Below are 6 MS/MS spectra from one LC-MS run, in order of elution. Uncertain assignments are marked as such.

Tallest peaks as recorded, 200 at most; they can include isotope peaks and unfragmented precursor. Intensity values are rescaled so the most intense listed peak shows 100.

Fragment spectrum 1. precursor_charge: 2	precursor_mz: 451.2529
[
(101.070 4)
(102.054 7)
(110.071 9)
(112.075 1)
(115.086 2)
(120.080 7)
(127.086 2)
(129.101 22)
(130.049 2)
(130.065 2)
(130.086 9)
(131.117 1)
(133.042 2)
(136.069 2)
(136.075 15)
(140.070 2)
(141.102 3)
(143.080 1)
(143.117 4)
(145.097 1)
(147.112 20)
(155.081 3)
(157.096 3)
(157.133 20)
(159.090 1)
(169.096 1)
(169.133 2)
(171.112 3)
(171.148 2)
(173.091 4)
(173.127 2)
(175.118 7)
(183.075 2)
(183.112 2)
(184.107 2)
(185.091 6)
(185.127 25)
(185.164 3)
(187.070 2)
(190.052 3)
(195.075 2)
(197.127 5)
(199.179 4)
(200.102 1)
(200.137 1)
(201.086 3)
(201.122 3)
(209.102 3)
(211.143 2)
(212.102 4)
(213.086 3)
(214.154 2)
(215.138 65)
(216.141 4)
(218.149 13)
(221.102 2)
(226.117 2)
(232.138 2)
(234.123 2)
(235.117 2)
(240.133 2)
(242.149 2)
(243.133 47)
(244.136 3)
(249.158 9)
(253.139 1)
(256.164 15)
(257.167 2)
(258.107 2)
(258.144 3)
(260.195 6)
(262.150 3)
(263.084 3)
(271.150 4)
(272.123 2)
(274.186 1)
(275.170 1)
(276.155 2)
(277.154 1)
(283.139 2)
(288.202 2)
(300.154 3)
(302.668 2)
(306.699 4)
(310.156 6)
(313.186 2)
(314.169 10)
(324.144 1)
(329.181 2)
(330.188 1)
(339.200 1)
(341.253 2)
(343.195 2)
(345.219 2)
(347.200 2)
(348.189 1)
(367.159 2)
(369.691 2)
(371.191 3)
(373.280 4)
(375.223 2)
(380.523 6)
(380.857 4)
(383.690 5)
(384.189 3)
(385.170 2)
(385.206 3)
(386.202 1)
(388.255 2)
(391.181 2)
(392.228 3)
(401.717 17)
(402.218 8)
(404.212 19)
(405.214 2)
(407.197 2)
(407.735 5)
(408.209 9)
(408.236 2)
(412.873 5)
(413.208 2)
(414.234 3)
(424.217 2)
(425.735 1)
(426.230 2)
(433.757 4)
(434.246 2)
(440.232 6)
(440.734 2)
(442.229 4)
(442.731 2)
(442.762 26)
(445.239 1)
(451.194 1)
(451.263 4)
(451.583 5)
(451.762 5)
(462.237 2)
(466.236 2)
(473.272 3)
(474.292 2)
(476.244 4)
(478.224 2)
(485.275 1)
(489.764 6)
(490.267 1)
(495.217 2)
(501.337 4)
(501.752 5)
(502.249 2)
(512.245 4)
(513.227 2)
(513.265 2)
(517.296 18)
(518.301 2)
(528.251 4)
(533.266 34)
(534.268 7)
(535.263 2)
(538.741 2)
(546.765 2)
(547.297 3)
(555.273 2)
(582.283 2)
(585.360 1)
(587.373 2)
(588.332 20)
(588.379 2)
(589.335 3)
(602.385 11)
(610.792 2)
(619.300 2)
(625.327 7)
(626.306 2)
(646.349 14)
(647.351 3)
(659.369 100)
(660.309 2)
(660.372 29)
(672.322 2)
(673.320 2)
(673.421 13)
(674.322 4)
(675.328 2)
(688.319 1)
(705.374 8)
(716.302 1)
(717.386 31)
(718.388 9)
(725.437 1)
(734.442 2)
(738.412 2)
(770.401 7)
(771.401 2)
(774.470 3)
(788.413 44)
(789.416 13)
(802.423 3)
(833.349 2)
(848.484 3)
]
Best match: LEAALGEAK - 0.90
Mods: none
Molecular formula: C39H68N10O14
Mass error: -0.4 ppm
Ion assignments:
102.054 immonium E
115.086 internal-AA-CO
129.101 y_1-H2O+
130.086 y_1-NH3+
143.080 internal-AA
143.117 internal-LG-CO
147.112 y_1+
157.133 internal-AL-CO
171.112 internal-LG
173.091 internal-EA-CO
183.075 internal-EA-H2O
185.127 internal-AL
187.070 internal-GE
200.137 y_2-H2O+
201.086 internal-EA
201.122 y_2-NH3+
215.138 a_2+
216.141 a_2+ iso1
218.149 y_2+
242.149 internal-ALG
243.133 b_2+
244.136 b_2+ iso1
256.164 internal-AAL
257.167 internal-AAL iso1
258.107 internal-GEA
272.123 internal-EAA
300.154 internal-LGE
313.186 internal-AALG
314.169 b_3+
329.181 y_3-H2O+
371.191 internal-ALGE
385.206 b_4+
386.202 y_4-H2O+
404.212 y_4+
405.214 y_4+ iso1
517.296 y_5+
518.301 y_5+ iso1
588.332 y_6+
589.335 y_6+ iso1
659.369 y_7+
660.372 y_7+ iso1
770.401 y_8-H2O+
771.401 y_8-H2O+ iso1
788.413 y_8+
789.416 y_8+ iso1

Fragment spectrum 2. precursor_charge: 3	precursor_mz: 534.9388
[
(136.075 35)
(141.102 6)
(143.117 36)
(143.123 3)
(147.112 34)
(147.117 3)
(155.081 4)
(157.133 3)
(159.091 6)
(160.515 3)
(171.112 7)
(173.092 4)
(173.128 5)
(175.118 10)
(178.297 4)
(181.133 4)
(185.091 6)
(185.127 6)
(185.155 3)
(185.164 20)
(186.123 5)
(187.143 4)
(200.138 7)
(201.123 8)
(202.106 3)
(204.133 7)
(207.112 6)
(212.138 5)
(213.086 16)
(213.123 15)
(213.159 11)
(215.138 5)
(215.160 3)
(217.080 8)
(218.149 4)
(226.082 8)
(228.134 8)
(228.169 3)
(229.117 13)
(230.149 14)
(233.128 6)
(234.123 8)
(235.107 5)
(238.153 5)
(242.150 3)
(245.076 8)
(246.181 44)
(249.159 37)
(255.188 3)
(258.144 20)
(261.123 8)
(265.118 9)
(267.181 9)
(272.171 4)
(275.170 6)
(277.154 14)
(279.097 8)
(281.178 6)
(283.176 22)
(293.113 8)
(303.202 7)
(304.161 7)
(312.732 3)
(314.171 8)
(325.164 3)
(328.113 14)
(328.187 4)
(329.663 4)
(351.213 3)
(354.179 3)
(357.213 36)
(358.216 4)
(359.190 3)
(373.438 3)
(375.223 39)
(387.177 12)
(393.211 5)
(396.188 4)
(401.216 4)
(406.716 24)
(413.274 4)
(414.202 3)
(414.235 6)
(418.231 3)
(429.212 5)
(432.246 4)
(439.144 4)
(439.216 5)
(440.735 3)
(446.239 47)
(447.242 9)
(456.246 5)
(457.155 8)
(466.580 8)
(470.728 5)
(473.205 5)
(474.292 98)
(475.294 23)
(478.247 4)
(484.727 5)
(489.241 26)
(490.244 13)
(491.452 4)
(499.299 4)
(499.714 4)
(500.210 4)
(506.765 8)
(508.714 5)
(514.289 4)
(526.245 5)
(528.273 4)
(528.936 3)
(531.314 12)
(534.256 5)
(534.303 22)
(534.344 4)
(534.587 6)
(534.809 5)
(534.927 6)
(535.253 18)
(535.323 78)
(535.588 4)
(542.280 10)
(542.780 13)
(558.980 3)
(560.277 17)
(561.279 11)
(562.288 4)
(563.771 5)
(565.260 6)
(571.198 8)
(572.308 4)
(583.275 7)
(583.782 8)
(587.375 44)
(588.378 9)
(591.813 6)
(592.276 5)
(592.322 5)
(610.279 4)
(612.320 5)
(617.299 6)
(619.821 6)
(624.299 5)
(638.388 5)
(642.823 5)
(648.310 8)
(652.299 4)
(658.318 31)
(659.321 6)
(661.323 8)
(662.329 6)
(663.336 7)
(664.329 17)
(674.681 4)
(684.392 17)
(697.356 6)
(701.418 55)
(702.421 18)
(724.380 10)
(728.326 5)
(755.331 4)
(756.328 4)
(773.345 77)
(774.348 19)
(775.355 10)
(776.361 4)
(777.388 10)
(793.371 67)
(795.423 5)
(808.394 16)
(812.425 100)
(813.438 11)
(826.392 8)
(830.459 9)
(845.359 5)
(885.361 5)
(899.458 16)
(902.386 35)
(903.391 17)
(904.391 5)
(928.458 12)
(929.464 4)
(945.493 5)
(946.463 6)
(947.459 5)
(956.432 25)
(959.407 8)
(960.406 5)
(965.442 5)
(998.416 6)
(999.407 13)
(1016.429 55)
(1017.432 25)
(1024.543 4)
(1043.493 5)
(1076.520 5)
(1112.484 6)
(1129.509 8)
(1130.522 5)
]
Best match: K(cam)PYPDDENLVEVK - 0.35; else (cam)-KPYPDDENLVEVK - 0.30
The fragments leave the site open.
Ion assignments for the leading candidate:
136.075 immonium Y
147.112 y_1+
185.091 internal-PD-CO
185.164 internal-LV-CO
200.138 internal-NL-CO
201.123 internal-VE-CO
213.086 internal-PD
213.159 internal-LV
217.080 internal-DE-CO
228.134 internal-NL
228.169 y_2-H2O+
229.117 internal-VE
233.128 internal-PY-CO
245.076 internal-DE
246.181 y_2+
261.123 internal-PY
283.176 b_2+
328.113 internal-PDD
328.187 internal-VEV
329.663 b_5++
351.213 y_6++
357.213 y_3-H2O+
358.216 y_3-H2O+ iso1
375.223 y_3+
387.177 b_6++
429.212 b_3-NH3+
446.239 b_3+
447.242 b_3+ iso1
456.246 internal-ENLV
457.155 internal-PDDE
473.205 internal-PYPD
474.292 y_4+
475.294 y_4+ iso1
499.714 b_8-H2O++
508.714 b_8++
528.936 p-H2O+++
565.260 b_9++
571.198 internal-PDDEN
587.375 y_5+
588.378 y_5+ iso1
652.299 y_11-NH3++
658.318 b_5+
659.321 b_5+ iso1
684.392 y_6-NH3+
701.418 y_6+
702.421 y_6+ iso1
755.331 b_6-H2O+
756.328 b_6-H2O+ iso1
773.345 b_6+
774.348 b_6+ iso1
775.355 b_6+ iso2
776.361 b_6+ iso3
830.459 y_7+
885.361 b_7-NH3+
902.386 b_7+
903.391 b_7+ iso1
904.391 b_7+ iso2
928.458 y_8-NH3+
929.464 y_8-NH3+ iso1
945.493 y_8+
998.416 b_8-H2O+
999.407 b_8-NH3+
1016.429 b_8+
1017.432 b_8+ iso1
1043.493 y_9-NH3+
1112.484 b_9-NH3+
1129.509 b_9+
1130.522 b_9+ iso1

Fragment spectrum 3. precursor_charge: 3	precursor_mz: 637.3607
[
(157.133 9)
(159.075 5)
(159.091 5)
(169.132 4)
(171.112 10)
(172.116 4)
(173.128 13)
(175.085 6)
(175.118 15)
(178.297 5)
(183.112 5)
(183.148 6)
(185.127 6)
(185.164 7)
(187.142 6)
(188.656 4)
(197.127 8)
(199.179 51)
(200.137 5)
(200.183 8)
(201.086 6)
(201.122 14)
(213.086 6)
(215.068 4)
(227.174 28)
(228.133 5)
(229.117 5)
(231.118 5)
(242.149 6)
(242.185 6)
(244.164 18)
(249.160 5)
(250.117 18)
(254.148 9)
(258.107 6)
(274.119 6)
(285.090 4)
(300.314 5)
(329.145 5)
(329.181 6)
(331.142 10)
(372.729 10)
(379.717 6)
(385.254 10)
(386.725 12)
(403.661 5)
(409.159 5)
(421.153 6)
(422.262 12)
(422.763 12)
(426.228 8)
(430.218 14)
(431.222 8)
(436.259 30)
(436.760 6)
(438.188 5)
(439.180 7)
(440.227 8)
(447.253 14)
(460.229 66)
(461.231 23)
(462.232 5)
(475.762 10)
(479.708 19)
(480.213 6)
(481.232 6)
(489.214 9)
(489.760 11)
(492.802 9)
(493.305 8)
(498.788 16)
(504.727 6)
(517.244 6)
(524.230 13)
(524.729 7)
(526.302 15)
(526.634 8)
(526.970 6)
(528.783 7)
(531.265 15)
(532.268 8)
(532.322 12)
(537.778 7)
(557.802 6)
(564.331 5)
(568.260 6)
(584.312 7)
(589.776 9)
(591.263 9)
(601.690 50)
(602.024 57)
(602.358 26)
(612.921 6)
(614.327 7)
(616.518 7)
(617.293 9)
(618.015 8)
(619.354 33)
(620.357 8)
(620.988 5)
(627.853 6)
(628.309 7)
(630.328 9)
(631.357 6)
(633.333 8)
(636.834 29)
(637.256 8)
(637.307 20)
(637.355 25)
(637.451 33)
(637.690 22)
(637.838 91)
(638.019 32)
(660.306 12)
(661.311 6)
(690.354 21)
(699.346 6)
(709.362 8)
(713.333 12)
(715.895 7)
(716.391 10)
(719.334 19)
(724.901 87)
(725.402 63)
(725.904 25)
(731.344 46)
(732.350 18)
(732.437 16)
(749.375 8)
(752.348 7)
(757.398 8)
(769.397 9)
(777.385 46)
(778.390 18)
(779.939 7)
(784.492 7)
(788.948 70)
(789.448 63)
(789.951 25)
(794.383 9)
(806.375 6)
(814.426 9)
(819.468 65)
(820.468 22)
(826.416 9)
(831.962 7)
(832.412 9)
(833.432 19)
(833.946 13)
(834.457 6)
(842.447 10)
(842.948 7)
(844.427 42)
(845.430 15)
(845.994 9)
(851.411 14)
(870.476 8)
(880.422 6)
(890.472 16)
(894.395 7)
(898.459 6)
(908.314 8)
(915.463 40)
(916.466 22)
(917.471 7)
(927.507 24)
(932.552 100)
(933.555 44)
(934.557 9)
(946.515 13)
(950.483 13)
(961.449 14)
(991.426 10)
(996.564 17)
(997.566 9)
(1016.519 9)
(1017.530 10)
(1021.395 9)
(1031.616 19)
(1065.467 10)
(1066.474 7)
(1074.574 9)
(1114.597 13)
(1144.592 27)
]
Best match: IIKP(ox)C(cam)NHVLSLSFPIR - 0.40; else IIKPC(cam)NH(ox)VLSLSFPIR - 0.30
The fragments leave the site open.
Ion assignments for the leading candidate:
169.132 b_3-H2O++
175.118 y_1+
199.179 a_2+
200.183 a_2+ iso1
227.174 b_2+
385.254 y_3+
440.227 b_7++
489.760 b_8++
532.322 y_4+
619.354 y_5+
620.357 y_5+ iso1
631.357 p-H2O+++
637.355 p+++
637.690 p+++ iso1
638.019 p+++ iso2
732.437 y_6+
769.397 y_13-H2O++
819.468 y_7+
820.468 y_7+ iso1
842.447 y_14++
842.948 y_14++ iso1
890.472 y_15-NH3++
932.552 y_8+
933.555 y_8+ iso1
934.557 y_8+ iso2
1031.616 y_9+
1074.574 b_9-NH3+

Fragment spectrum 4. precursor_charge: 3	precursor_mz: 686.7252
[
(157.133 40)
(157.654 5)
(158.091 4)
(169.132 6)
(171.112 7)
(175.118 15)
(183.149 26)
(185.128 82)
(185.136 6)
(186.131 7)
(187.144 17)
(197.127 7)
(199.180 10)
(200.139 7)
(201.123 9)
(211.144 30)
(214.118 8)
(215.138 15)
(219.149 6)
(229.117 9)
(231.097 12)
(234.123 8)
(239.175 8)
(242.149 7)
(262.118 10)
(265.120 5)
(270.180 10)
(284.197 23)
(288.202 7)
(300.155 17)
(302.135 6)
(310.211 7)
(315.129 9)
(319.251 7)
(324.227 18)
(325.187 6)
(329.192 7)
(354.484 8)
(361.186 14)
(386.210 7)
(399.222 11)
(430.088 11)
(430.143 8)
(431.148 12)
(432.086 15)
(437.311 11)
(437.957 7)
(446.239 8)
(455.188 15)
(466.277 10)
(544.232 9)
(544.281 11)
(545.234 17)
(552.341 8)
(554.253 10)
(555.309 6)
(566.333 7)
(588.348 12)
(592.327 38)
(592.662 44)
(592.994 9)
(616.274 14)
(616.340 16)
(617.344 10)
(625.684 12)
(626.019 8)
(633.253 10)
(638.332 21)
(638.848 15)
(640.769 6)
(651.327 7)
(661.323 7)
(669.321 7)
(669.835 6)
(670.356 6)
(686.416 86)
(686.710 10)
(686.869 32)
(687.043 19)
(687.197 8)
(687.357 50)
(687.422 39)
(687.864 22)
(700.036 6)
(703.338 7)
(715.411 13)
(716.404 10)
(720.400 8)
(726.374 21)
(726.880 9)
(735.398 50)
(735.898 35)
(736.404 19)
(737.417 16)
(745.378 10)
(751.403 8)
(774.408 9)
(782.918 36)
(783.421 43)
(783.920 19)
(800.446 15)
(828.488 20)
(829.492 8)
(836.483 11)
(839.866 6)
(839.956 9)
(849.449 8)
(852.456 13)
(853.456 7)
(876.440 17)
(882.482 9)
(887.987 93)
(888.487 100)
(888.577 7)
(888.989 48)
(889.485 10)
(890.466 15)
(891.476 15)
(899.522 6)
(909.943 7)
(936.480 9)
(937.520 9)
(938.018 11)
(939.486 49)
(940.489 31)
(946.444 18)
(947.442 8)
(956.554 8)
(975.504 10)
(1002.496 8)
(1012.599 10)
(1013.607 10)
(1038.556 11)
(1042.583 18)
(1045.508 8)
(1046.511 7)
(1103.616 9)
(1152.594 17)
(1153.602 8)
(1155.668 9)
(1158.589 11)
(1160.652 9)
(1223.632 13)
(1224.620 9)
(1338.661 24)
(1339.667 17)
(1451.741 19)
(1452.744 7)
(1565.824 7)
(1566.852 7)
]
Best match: AIVPILLDANVSTYDK(cam)IR - 0.40; else AIVPILLDANVSTYD(cam)KIR - 0.35
The fragments leave the site open.
Ion assignments for the leading candidate:
157.133 a_2+
158.091 y_1-NH3+
175.118 y_1+
185.128 b_2+
186.131 b_2+ iso1
284.197 b_3+
288.202 y_2+
300.155 internal-LDA
310.211 internal-IVP
324.227 internal-PIL
437.311 internal-PILL
552.341 internal-PILLD
588.348 y_4+
592.327 y_15+++
592.662 y_15+++ iso1
592.994 y_15+++ iso2
661.323 y_11-NH3++
669.835 y_11++
726.374 y_12++
726.880 y_12++ iso1
751.403 y_5+
774.408 y_13-NH3++
782.918 y_13++
783.421 y_13++ iso1
783.920 y_13++ iso2
852.456 y_6+
853.456 y_6+ iso1
887.987 y_15++
888.487 y_15++ iso1
888.989 y_15++ iso2
889.485 y_15++ iso3
937.520 y_16++
938.018 y_16++ iso1
939.486 y_7+
940.489 y_7+ iso1
1038.556 y_8+
1152.594 y_9+
1153.602 y_9+ iso1
1223.632 y_10+
1338.661 y_11+
1339.667 y_11+ iso1
1451.741 y_12+
1452.744 y_12+ iso1

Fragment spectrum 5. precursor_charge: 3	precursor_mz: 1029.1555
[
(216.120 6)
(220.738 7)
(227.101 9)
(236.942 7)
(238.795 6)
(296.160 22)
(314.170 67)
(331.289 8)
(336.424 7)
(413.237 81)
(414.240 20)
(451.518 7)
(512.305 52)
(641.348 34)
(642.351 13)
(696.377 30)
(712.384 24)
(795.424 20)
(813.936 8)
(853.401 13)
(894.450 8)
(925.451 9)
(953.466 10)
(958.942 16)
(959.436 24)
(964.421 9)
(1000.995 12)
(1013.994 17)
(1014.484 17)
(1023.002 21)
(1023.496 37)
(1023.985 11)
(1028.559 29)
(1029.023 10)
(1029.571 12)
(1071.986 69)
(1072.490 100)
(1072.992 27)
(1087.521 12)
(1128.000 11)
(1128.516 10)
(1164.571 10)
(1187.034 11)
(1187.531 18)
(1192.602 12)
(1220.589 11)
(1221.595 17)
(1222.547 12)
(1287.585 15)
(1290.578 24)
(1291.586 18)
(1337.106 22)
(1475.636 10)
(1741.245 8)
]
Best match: LEAIAQEIYADLVEDSC(cam)LGFC(cam)FEVHR via the M+1 peak - 0.15; else DRQLAGAMVWALDLDDFQGSFC(cam)GQDLR via the M+1 peak - 0.10
More than one sequence is compatible with the scan.
Ion assignments for the leading candidate:
296.160 b_3-H2O+
314.170 b_3+
1164.571 y_9+

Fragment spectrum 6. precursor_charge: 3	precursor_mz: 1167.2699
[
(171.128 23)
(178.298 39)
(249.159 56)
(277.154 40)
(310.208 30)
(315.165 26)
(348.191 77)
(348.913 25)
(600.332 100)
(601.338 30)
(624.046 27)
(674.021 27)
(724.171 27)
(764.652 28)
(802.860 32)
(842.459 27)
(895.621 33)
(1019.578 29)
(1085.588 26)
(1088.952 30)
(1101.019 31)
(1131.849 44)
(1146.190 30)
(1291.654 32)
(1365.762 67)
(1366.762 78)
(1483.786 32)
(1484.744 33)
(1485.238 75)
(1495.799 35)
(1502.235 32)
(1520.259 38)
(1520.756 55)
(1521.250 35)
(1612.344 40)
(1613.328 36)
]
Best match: YIAIASTTVE(cam)TTDPEKEVEPALELLEPIDQK - 0.05; else YIAIASTTVETTDPEKEVE(cam)PALELLEPIDQK - 0.05; else YIAIASTTVETTD(cam)PEKEVEPALELLEPIDQK - 0.05; else YIAIASTTVETTDPEK(cam)EVEPALELLEPIDQK - 0.05
The fragments leave the site open.
Ion assignments for the leading candidate:
249.159 a_2+
277.154 b_2+
348.191 b_3+
600.332 y_5+
601.338 y_5+ iso1
842.459 y_7+
1365.762 y_12+
1366.762 y_12+ iso1
1484.744 y_26++
1485.238 y_26++ iso1
1520.259 y_27++
1520.756 y_27++ iso1
1521.250 y_27++ iso2
1613.328 b_29++

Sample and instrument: Source species: Homo sapiens. Exploratory study of the proteome of neuromelanin granules and the surrounding substantia nigra tissue, isolated by laser microdissection from post-mortem brains of dementia with Lewy bodies cases and healthy controls. Global label-free data-dependent proteomics was validated by targeted parallel reaction monitoring. Enzymatic digestion was performed using trypsin. MS instrument: Orbitrap Fusion Lumos | fragmentation: HCD.